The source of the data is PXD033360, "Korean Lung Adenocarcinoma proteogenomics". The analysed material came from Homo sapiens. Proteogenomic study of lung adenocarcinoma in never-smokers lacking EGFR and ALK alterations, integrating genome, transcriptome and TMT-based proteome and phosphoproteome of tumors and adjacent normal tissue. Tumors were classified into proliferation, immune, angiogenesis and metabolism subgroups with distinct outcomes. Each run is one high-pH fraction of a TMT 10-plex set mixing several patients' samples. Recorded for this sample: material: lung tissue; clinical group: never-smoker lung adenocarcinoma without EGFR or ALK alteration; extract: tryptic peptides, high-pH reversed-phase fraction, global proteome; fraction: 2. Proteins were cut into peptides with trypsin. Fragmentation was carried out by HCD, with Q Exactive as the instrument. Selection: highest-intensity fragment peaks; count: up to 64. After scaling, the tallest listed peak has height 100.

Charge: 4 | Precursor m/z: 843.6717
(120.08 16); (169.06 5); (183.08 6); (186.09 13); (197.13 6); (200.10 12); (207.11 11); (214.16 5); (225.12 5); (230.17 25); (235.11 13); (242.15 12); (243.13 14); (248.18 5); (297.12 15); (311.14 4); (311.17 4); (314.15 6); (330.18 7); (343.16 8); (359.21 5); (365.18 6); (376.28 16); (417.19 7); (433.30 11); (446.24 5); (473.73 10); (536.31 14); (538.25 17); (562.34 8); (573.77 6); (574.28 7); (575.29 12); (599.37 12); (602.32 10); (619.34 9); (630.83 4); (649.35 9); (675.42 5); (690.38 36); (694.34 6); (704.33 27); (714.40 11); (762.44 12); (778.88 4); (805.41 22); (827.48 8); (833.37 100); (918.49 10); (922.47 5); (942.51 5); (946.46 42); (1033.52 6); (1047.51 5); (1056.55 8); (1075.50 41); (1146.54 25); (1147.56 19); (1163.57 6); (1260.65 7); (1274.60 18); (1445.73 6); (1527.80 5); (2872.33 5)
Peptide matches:
1. [+229.1629]-ESEEELEAQISFLQGQLNDLDAM[+15.9949]C[+57.0215]K[+229.1629] | good, 90%
Chemical formula: C137[13C]8H233N33[15N]2O52S2
Calculated monoisotopic mass: 3370.6314 Da
Error: +7.8 ppm
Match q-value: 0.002
Source protein: TBC1 domain family member 5 (TBC1D5, Q92609)
Protein positions: 583-607
Protein's organism: Homo sapiens
Measured neutral mass: 3370.658 Da
Order taken from the database: I10-M23
Interpreted peaks:
120.08 immonium F
186.09 internal-QG
200.10 internal-AQ
207.11 internal-SF-CO
214.16 internal-QI-CO
225.12 internal-EL-H2O
230.17 tag ion
235.11 internal-SF
242.15 internal-QI
243.13 internal-EL
314.15 internal-QGQ
343.16 internal-LND
359.21 b1
376.28 y1
446.24 b2
536.31 y2
575.29 b3
619.34 y3-CH4SO
690.38 y4-CH4SO
704.33 b4
805.41 y5-CH4SO
833.37 b5
918.49 y6-CH4SO
946.46 b6
1033.52 y7-CH4SO
1047.51 a7
1075.50 b7
1146.54 b8
1147.56 y8-CH4SO
1260.65 y9-CH4SO
1274.60 b9
1445.73 y11-CH4SO